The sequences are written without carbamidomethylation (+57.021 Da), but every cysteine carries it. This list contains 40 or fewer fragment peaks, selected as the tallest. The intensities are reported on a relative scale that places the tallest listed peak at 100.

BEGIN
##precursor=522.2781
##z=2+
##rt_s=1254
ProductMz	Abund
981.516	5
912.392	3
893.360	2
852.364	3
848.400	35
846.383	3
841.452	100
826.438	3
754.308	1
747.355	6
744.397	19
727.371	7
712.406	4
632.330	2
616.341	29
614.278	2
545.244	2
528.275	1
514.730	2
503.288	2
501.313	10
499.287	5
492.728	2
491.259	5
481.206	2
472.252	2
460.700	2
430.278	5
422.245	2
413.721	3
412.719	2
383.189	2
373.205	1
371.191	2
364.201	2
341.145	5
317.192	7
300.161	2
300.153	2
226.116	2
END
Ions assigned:
y3 +AAR	317.192
y4 +I	430.278
y5 +A	501.313
y6 +D	616.341
y7 +Q	744.397
y8 +P	841.452
b3 +TTP	300.153
b6 +QDA	614.278
b7 +I	727.371
y8-NH3++	412.719
internal PQD	341.145
internal DAIA	371.191
Proposed sequence: TTPQDAIAAR
Reliability: 0.99
Modified residues: none | Formula: C43H74N14O16 | Mass error: +0.9 ppm | Explained intensity: 64% | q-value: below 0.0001 | Organism: Caulobacter vibrioides

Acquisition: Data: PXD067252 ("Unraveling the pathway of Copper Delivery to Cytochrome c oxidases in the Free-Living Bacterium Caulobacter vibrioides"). Source species: Caulobacter vibrioides NA1000. Sample conditions: strain: NA1000; material: whole cells. The digestion used trypsin. The mass spectrometer was timsTOF Pro.